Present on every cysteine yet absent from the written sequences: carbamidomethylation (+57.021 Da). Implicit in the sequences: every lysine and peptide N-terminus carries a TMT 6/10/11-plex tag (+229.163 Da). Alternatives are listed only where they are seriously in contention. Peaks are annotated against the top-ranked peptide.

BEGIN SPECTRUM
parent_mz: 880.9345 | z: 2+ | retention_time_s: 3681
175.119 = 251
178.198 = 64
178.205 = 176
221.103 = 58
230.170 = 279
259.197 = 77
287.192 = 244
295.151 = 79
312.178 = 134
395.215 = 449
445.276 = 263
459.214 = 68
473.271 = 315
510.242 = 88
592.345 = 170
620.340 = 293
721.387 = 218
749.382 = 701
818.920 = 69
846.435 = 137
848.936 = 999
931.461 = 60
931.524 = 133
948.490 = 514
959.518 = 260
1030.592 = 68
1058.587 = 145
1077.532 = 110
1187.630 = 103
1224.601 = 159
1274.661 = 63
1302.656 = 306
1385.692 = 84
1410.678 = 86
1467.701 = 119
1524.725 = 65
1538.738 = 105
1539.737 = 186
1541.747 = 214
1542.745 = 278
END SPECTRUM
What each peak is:
* 848.936 = p-CH4SO++
* 749.382 = b4
* 948.490 = y8-CH4SO
* 395.215 = y3-CH4SO
* 473.271 = b2
* 1302.656 = b9
* 620.340 = b3
* 230.170 = tag ion
* 445.276 = a2
* 959.518 = b6
* 175.119 = y1
* 287.192 = b1
* 721.387 = a4
* 592.345 = a3
* 1224.601 = y10-CH4SO
* 1058.587 = b7
* 846.435 = b5
* 312.178 = y2
* 931.524 = a6
* 1077.532 = y9-CH4SO
* 1187.630 = b8
* 510.242 = y4-CH4SO
* 1410.678 = y11-CH4SO
* 1385.692 = b10-CH4SO
* 295.151 = y2-NH3
* 259.197 = a1
* 459.214 = y3
* 1030.592 = a7
* 1274.661 = a9
ID: GWFEPIVEDM(+15.99)HR
Confidence: secure, 99%
Not ruled out: none
Formula: C77[13C]4H118N19[15N]O22S
Precursor error: -0.6 ppm
Organism: Mus musculus
Precursor neutral mass: 1759.854 Da

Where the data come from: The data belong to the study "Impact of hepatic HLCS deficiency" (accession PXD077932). Sample: Mus musculus. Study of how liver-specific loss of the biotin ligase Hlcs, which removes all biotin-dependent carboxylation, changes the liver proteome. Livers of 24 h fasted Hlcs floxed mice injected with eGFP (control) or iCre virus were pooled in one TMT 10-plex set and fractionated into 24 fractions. The sample: run type: fraction series; material: liver; genotype: Hlcs floxed; time: 24 h fasted; tmt mix: eGFP-injected control and iCre-injected Hlcs liver knockout; fraction: 3. The protease used was trypsin. Acquired on Orbitrap Fusion Lumos with HCD.